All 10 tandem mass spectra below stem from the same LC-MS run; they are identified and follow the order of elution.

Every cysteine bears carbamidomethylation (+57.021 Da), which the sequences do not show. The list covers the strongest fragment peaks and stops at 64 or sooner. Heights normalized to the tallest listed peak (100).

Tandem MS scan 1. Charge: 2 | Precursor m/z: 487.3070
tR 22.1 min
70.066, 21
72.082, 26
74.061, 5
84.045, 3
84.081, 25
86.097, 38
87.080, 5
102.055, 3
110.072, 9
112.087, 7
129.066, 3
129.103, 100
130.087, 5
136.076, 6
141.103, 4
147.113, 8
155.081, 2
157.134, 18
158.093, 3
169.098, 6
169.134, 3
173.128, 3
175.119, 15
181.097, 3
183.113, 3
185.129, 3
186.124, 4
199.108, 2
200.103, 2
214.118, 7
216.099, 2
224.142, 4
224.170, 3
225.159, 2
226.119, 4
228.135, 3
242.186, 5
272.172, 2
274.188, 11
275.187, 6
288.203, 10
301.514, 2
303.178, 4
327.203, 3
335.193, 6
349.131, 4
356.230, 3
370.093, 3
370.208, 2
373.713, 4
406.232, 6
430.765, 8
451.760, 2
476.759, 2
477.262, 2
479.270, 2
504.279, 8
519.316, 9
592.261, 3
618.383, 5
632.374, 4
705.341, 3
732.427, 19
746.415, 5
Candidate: LKNVIASTK
Estimated probability: 0.99
Protein match: DUF6421 family protein (OGH68_04270, A0ABY6I411)
Organism: Streptomyces peucetius
Observed mass: 972.599 Da
Fragment ions: 147.113 y1 | 335.193 y3 | 406.232 y4 | 519.316 y5 | 618.383 y6 | 732.427 y7 | 430.765 y8++ | 242.186 b2 | 356.230 b3 | 129.103 y1-H2O | 130.087 y1-NH3 | 225.159 b2-NH3 | 327.203 int. NVI | 72.082 V immonium | 74.061 T immonium | 84.081 K-NH3 immonium | 86.097 L/I immonium

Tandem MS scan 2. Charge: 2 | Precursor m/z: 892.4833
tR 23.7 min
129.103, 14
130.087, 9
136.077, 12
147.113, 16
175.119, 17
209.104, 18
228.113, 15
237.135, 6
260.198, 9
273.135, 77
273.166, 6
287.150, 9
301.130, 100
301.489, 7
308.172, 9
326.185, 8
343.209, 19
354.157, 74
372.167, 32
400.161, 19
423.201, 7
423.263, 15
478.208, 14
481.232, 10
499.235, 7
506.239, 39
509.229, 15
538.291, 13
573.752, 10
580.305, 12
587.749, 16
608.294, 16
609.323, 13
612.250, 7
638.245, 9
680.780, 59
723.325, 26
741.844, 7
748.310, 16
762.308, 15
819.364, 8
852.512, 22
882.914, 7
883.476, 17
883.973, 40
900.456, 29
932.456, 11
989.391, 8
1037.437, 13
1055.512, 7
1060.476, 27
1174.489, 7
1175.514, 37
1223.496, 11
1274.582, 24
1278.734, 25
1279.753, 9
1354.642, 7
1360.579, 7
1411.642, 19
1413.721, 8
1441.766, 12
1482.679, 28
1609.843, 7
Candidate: FRSDQGLQPGQKVPAR
Estimated probability: 0.90
Protein match: Valine--tRNA ligase (valS, A0ABY6I816)
Organism: Streptomyces peucetius
Observed mass: 1782.952 Da
Fragment ions: 175.119 y1 | 343.209 y3 | 852.512 y8 | 1278.734 y12 | 506.239 b4 | 932.456 b8 | 1441.766 b13 | 1609.843 b15 | 326.185 y3-NH3 | 287.150 b2-NH3 | 883.476 prec-H2O++ | 883.973 prec-NH3++

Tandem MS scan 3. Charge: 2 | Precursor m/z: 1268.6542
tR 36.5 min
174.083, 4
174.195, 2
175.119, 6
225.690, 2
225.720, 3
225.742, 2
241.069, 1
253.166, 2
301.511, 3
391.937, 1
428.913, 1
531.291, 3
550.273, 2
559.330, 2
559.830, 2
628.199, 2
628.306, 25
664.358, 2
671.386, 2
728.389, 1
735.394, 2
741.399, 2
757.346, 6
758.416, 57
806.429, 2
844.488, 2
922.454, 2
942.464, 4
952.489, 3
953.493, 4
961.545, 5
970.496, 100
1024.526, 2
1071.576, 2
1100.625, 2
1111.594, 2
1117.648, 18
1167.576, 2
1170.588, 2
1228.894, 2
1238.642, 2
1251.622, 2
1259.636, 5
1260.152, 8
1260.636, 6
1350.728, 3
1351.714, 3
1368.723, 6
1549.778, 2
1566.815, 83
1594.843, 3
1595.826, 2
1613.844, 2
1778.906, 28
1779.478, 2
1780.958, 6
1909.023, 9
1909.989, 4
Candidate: LREGGDEGKPVVLTDPDSPAGSALR
Estimated probability: 0.90
Protein match: Iron-sulfur cluster carrier protein (OGH68_24060, A0ABY6IE63)
Organism: Streptomyces peucetius
Observed mass: 2535.294 Da
Fragment ions: 175.119 y1 | 671.386 y7 | 758.416 y8 | 970.496 y10 | 1594.843 y16 | 628.306 b6 | 757.346 b7 | 942.464 b9 | 1350.728 b13 | 1566.815 b15 | 1778.906 b17 | 952.489 y10-H2O | 253.166 b2-NH3 | 1549.778 b15-NH3 | 1260.152 prec-NH3++

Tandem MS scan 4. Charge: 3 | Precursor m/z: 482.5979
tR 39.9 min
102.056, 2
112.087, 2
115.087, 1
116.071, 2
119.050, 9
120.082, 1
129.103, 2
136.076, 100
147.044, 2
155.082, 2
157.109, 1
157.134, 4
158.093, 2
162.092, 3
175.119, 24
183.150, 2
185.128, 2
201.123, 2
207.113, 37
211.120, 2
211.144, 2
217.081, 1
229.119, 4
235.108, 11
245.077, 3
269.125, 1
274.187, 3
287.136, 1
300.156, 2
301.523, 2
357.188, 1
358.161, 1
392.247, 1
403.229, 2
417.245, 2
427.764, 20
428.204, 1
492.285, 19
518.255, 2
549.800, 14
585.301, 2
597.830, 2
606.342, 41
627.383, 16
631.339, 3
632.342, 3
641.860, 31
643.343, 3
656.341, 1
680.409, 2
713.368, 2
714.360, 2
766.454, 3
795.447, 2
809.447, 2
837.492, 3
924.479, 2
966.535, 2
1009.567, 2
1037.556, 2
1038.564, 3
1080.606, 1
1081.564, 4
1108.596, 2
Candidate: YALDEARPILER
Estimated probability: 0.99
Observed mass: 1444.772 Da
Fragment ions: 175.119 y1 | 417.245 y3 | 627.383 y5 | 392.247 y6++ | 427.764 y7++ | 492.285 y8++ | 549.800 y9++ | 606.342 y10++ | 641.860 y11++ | 235.108 b2 | 157.109 y1-H2O | 158.093 y1-NH3 | 287.136 y2-NH3 | 766.454 y6-NH3 | 837.492 y7-NH3 | 966.535 y8-NH3 | 1081.564 y9-NH3 | 597.830 y10-NH3++ | 207.113 a2 | 157.134 int. AL-CO | 183.150 int. PI-CO | 185.128 int. AL | 201.123 int. LD-CO | 211.144 int. PI | 217.081 int. DE-CO | 229.119 int. LD | 245.077 int. DE | 300.156 int. ALD | 357.188 int. EAR | 358.161 int. LDE | 102.056 E immonium | 112.087 R-NH3 immonium | 136.076 Y immonium

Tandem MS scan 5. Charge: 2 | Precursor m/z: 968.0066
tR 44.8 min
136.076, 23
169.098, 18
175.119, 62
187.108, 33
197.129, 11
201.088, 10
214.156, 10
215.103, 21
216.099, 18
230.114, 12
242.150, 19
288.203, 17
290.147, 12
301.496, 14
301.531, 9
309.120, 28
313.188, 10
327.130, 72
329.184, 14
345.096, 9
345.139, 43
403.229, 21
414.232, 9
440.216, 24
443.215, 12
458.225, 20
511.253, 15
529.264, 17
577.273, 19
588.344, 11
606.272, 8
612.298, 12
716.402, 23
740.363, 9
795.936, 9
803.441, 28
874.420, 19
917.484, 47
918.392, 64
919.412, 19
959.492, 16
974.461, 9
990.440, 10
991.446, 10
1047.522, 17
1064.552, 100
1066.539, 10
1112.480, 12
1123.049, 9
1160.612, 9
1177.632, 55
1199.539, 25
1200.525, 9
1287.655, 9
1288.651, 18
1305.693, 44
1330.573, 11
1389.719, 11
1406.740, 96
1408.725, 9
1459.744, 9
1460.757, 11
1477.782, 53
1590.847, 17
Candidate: ESQLATQLFNSGAGKIDR
Estimated probability: 0.99
Observed mass: 1933.999 Da
Fragment ions: 175.119 y1 | 290.147 y2 | 403.229 y3 | 588.344 y5 | 716.402 y7 | 803.441 y8 | 917.484 y9 | 1064.552 y10 | 1177.632 y11 | 1305.693 y12 | 1406.740 y13 | 1477.782 y14 | 1590.847 y15 | 795.936 y15++ | 345.139 b3 | 458.225 b4 | 529.264 b5 | 1047.522 y10-NH3 | 1160.612 y11-NH3 | 1288.651 y12-NH3 | 1389.719 y13-NH3 | 1459.744 y14-H2O | 1460.757 y14-NH3 | 327.130 b3-H2O | 440.216 b4-H2O | 511.253 b5-H2O | 612.298 b6-H2O | 740.363 b7-H2O | 959.492 prec-NH3++ | 214.156 int. QL-CO | 216.099 int. SQ | 230.114 int. TQ | 242.150 int. QL | 313.188 int. QLA | 329.184 int. SQL

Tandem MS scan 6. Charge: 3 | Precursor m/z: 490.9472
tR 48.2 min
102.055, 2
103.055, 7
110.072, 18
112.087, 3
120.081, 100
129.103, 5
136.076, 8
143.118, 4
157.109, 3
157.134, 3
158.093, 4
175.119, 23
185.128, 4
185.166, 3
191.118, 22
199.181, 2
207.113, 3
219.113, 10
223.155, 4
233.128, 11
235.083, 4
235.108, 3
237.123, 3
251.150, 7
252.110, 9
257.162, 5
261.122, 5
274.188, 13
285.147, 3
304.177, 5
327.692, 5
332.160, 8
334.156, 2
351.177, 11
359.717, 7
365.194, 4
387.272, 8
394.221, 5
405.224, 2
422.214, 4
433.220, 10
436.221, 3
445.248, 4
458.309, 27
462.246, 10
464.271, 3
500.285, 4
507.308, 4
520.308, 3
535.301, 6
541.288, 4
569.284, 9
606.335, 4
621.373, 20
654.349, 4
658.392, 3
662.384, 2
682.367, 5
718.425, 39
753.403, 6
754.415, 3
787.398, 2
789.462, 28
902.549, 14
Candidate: FAVNHLAPYALVR
Estimated probability: 0.99
Protein match: SDR family NAD(P)-dependent oxidoreductase (OGH68_34205, A0ABY6IIM6)
Organism: Streptomyces peucetius
Observed mass: 1469.820 Da
Fragment ions: 175.119 y1 | 274.188 y2 | 387.272 y3 | 458.309 y4 | 621.373 y5 | 718.425 y6 | 359.717 y6++ | 789.462 y7 | 902.549 y8 | 520.308 y9++ | 662.384 y12++ | 219.113 b2 | 569.284 b5 | 285.147 b5++ | 682.367 b6 | 753.403 b7 | 157.109 y1-H2O | 158.093 y1-NH3 | 257.162 y2-NH3 | 191.118 a2 | 541.288 a5 | 157.134 int. LA-CO | 185.128 int. LA | 207.113 int. YA-CO | 223.155 int. HL-CO | 233.128 int. PY-CO | 235.108 int. YA | 251.150 int. HL | 252.110 int. NH | 261.122 int. PY | 332.160 int. APY | 351.177 int. VNH | 365.194 int. NHL | 422.214 int. AVNH | 445.248 int. LAPY | 110.072 H immonium | 112.087 R-NH3 immonium | 120.081 F immonium | 136.076 Y immonium

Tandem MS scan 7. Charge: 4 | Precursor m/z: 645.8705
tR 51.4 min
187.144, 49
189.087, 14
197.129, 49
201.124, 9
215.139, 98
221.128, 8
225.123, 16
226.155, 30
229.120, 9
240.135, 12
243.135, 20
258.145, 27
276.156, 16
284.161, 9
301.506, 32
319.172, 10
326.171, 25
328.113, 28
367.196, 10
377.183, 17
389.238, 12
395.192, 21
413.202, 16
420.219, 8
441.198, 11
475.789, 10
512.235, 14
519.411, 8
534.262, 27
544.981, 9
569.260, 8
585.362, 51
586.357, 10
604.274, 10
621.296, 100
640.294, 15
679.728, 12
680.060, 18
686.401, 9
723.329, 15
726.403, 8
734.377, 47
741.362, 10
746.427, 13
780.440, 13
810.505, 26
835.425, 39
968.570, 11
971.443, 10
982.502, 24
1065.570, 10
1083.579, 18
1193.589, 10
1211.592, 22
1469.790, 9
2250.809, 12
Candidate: ELTSLGLKEAKDLVDGTPKPVLEK
Estimated probability: 0.90
Protein match: Large ribosomal subunit protein bL12 (rplL, A0ABY6I9Y2)
Organism: Streptomyces peucetius
Observed mass: 2579.453 Da
Fragment ions: 276.156 y2 | 389.238 y3 | 585.362 y5 | 810.505 y7 | 968.570 y9 | 679.728 y19+++ | 746.427 y21+++ | 243.135 b2 | 258.145 y2-H2O | 475.789 y9-H2O++ | 225.123 b2-H2O | 326.171 b3-H2O | 413.202 b4-H2O | 215.139 a2 | 680.060 y19+++ M+1
Apparently also in the isolation window: ITPDDLAGATFTISNTGSR/3 at m/z 646.33, with 319.172 y3 | 420.219 y4 | 534.262 y5 | 621.296 y6 | 734.377 y7 | 835.425 y8

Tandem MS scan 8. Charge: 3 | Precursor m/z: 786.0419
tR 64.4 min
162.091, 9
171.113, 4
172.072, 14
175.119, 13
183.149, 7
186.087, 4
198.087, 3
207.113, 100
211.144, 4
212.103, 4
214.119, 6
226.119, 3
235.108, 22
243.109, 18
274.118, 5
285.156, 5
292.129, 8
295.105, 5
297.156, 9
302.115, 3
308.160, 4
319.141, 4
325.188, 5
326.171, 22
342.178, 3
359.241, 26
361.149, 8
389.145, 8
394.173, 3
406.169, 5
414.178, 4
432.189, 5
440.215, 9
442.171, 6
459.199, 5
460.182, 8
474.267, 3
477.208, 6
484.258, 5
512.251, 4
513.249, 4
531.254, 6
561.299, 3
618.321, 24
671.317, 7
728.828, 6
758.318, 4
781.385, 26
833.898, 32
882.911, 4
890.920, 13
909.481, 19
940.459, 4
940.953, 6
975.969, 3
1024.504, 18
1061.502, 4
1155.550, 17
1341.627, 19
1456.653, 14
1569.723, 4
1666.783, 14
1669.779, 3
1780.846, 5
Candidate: SFGNAVNPLDWMDKYGSDALR
Estimated probability: 0.99
Protein match: Valine--tRNA ligase (valS, A0ABY6I816)
Organism: Streptomyces peucetius
Observed mass: 2355.104 Da
Fragment ions: 175.119 y1 | 359.241 y3 | 474.267 y4 | 561.299 y5 | 618.321 y6 | 781.385 y7 | 909.481 y8 | 1024.504 y9 | 1155.550 y10 | 1341.627 y11 | 671.317 y11++ | 1456.653 y12 | 728.828 y12++ | 1569.723 y13 | 1666.783 y14 | 833.898 y14++ | 1780.846 y15 | 890.920 y15++ | 940.459 y16++ | 975.969 y17++ | 1061.502 y19++ | 235.108 b2 | 292.129 b3 | 406.169 b4 | 477.208 b5 | 274.118 b3-H2O | 389.145 b4-NH3 | 459.199 b5-H2O | 460.182 b5-NH3 | 207.113 a2 | 171.113 int. AV | 172.072 int. GN | 183.149 int. PL-CO | 186.087 int. NA | 211.144 int. PL | 212.103 int. NP | 214.119 int. VN | 243.109 int. GNA | 285.156 int. NAV | 302.115 int. DW | 319.141 int. FGN | 325.188 int. NPL | 326.171 int. PLD | 342.178 int. GNAV | 440.215 int. NPLD | 512.251 int. PLDW | 758.318 int. PLDWMD | 940.953 y16++ M+1

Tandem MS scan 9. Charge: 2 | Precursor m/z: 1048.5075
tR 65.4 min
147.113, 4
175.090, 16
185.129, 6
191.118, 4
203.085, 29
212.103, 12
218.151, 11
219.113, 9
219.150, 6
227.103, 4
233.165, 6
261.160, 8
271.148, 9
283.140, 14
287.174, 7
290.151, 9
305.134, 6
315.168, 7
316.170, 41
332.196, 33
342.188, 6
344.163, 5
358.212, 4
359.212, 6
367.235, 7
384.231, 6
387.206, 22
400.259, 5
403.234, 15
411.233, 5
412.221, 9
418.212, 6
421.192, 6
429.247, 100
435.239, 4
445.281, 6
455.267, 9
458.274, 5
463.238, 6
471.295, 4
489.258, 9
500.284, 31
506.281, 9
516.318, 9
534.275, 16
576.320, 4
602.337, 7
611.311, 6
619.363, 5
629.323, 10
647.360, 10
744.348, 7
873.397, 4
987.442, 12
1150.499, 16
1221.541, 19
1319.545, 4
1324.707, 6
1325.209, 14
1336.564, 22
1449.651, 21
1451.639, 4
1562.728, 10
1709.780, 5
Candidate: AMLAFLLDAYNEDEAPNAK
Estimated probability: 0.99
Protein match: Glycine--tRNA ligase (glyQS, A0ABY6I847)
Organism: Streptomyces peucetius
Observed mass: 2095.000 Da
Fragment ions: 147.113 y1 | 218.151 y2 | 332.196 y3 | 429.247 y4 | 500.284 y5 | 629.323 y6 | 744.348 y7 | 873.397 y8 | 987.442 y9 | 1150.499 y10 | 1221.541 y11 | 1336.564 y12 | 1449.651 y13 | 1562.728 y14 | 203.085 b2 | 316.170 b3 | 387.206 b4 | 534.275 b5 | 647.360 b6 | 315.168 y3-NH3 | 411.233 y4-H2O | 412.221 y4-NH3 | 611.311 y6-H2O | 1319.545 y12-NH3 | 175.090 a2 | 359.212 a4 | 506.281 a5 | 619.363 a6 | 185.129 int. LA | 191.118 int. AF-CO | 212.103 int. PN | 219.113 int. AF | 233.165 int. FL-CO | 261.160 int. FL | 283.140 int. APN | 445.281 int. LAFL | 463.238 int. MLAF

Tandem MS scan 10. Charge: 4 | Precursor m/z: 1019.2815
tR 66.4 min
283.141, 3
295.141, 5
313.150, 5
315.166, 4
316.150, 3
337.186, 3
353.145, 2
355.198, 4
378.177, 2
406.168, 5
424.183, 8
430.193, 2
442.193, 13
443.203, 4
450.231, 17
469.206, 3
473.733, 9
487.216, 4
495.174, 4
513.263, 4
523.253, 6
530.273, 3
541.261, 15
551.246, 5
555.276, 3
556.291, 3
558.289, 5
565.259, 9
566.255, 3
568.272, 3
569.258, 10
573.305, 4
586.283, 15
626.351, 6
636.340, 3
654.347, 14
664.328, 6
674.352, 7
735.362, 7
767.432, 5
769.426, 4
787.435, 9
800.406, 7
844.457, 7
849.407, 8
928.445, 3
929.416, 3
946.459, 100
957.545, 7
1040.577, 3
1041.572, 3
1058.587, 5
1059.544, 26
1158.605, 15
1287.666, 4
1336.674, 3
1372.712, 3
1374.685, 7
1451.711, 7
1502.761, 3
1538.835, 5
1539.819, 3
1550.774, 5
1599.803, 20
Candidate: TNVDGVPEKFATLGLTYDDVLLLPGASEVLPNAVDTSSR
Estimated probability: 0.90
Protein match: Inosine-5'-monophosphate dehydrogenase (guaB, A0ABY6IA49)
Organism: Streptomyces peucetius
Observed mass: 4073.097 Da
Fragment ions: 450.231 y4 | 565.259 y5 | 664.328 y6 | 735.362 y7 | 849.407 y8 | 946.459 y9 | 473.733 y9++ | 1059.544 y10 | 530.273 y10++ | 1158.605 y11 | 1287.666 y12 | 1374.685 y13 | 1599.803 y16 | 800.406 y16++ | 315.166 b3 | 430.193 b4 | 487.216 b5 | 586.283 b6 | 1372.712 b13 | 928.445 y9-H2O | 469.206 b5-H2O | 568.272 b6-H2O | 569.258 b6-NH3 | 558.289 a6 | 283.141 int. PNA | 313.150 int. PGAS | 316.150 int. SEV | 337.186 int. PEK-H2O | 355.198 int. PEK | 442.193 int. PGASE | 495.174 int. TYDD | 541.261 int. PGASEV | 573.305 int. PEKFA | 674.352 int. PEKFAT

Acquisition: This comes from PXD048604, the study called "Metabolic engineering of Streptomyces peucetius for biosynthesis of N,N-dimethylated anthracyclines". Sample origin: Streptomyces peucetius subsp. caesius. Digestion protease: trypsin. Acquisition details: instrument Q Exactive HF, fragmentation HCD.